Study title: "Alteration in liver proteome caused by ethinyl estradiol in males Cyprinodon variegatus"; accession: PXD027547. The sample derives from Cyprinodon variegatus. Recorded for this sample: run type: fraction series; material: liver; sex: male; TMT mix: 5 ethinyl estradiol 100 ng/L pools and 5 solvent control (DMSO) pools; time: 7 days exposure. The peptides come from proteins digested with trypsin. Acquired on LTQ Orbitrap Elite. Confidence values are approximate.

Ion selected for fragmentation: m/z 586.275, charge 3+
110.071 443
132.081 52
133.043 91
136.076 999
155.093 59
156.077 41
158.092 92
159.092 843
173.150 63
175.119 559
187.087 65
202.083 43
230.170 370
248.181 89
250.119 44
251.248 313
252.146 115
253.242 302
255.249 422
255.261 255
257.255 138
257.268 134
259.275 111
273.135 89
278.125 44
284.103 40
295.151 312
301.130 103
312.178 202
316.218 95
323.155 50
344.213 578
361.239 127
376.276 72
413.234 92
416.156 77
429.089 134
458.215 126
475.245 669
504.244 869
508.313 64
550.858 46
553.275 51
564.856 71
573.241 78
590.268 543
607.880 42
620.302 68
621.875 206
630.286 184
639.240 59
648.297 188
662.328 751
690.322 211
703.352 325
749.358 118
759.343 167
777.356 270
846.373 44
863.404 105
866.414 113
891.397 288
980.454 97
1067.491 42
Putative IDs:
1. (tmt)-NC(cam)WSNYLDYHR | 0.99
Mods: a TMT 6/10/11-plex tag on the N-terminus and carbamidomethylation on C2 | Bonds covered: 10 of 10 | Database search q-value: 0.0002 | Source protein: Cytochrome c oxidase subunit (A0A3Q2DLF7) | Protein positions: 29-39 | Observed mass: 1755.803 Da
Fragment assignments:
110.071 443 imm. H
132.081 52 none
133.043 91 imm. C(cam)
136.076 999 imm. Y
155.093 59 none
156.077 41 none
158.092 92 y1-NH3
159.092 843 imm. W
173.150 63 none
175.119 559 y1
187.087 65 none
202.083 43 internal SN
230.170 370 tag ion
248.181 89 none
250.119 44 none
251.248 313 none
252.146 115 none
253.242 302 none
255.249 422 none
255.261 255 none
257.255 138 none
257.268 134 none
259.275 111 none
273.135 89 internal YH-CO
278.125 44 none
284.103 40 none
295.151 312 y2-NH3
301.130 103 internal YH
312.178 202 y2
316.218 95 a1
323.155 50 none
344.213 578 b1
361.239 127 none
376.276 72 none
413.234 92 none
416.156 77 internal DYH
429.089 134 none
458.215 126 y3-NH3
475.245 669 y3
504.244 869 b2
508.313 64 none
550.858 46 none
553.275 51 none
564.856 71 none
573.241 78 y4-NH3
590.268 543 y4
607.880 42 none
620.302 68 none
621.875 206 none
630.286 184 none
639.240 59 none
648.297 188 none
662.328 751 a3
690.322 211 b3
703.352 325 y5
749.358 118 a4
759.343 167 b4-H2O
777.356 270 b4
846.373 44 none
863.404 105 a5
866.414 113 y6
891.397 288 b5
980.454 97 y7
1067.491 42 y8